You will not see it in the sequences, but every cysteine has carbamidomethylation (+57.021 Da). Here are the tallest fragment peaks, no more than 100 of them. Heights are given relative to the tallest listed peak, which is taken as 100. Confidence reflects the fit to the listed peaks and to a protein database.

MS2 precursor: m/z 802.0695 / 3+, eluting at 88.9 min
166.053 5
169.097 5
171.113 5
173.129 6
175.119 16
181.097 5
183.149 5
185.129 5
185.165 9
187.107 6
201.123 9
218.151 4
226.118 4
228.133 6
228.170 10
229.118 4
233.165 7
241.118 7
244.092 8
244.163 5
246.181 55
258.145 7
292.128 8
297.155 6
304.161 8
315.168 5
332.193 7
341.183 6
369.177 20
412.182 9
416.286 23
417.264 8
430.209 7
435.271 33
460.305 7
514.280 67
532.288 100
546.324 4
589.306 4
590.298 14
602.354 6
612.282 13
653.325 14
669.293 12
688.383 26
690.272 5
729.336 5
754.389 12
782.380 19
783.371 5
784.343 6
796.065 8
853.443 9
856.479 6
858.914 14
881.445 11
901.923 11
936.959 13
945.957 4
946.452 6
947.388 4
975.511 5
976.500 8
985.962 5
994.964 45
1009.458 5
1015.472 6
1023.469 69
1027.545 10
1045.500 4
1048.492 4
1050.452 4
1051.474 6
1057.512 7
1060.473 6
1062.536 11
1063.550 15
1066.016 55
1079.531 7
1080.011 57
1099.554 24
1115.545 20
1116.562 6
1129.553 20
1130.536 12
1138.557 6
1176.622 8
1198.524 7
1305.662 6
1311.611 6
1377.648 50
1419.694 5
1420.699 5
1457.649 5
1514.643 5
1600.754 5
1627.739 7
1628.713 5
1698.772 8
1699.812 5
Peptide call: IFRN[Deamidated]GVPAQDYDGPRDADGIVK
Conf.: 99%
Not ruled out: nothing close
Modified residues: deamidation on N4
Formula: C105H162N30O35
Calculated monoisotopic mass: 2403.1819 Da
Precursor mass error: +2.0 ppm
Intensity explained: 56%
Backbone bonds with an ion: 12 of 21
Protein: Protein disulfide-isomerase (pdi-3, G5ED07)
Residues: 100-121
Organism: Caenorhabditis elegans
Residues the ladder does not order: I1-R3, P7-A8, Q9-D10, Y11-D12, G13-D16, A17-D18
Peaks accounted for:
m/z 169.097: internal-PA
m/z 171.113: internal-GI
m/z 228.170: y(2)-H2O
m/z 233.165: a(2)
m/z 244.092: internal-QD
m/z 246.181: y(2)
m/z 297.155: internal-PAQ
m/z 369.177: internal-N[Deamidated]GVP
m/z 412.182: internal-PAQD
m/z 416.286: y(4)
m/z 417.264: b(3)
m/z 514.280: y(10) 2+
m/z 532.288: b(4)
m/z 589.306: b(5)
m/z 602.354: y(6)
m/z 653.325: y(12) 2+
m/z 688.383: b(6)
m/z 690.272: internal-PAQDYD
m/z 796.065: precursor-H2O 3+
m/z 856.479: b(8)
m/z 858.914: y(16) 2+
m/z 901.923: b(16) 2+
m/z 936.959: y(18) 2+
m/z 985.962: b(18)-H2O 2+
m/z 994.964: b(18) 2+
m/z 1023.469: b(19) 2+
m/z 1027.545: y(10)
m/z 1080.011: b(20) 2+
m/z 1099.554: b(10)
m/z 1129.553: b(21) 2+
m/z 1305.662: y(12)
m/z 1377.648: b(12)
m/z 1699.812: y(16)-NH3

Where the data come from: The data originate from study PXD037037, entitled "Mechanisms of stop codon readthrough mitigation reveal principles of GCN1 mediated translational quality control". The study covers Caenorhabditis elegans and Homo sapiens. Protease: trypsin. How were the spectra acquired? On Q Exactive HF, using HCD.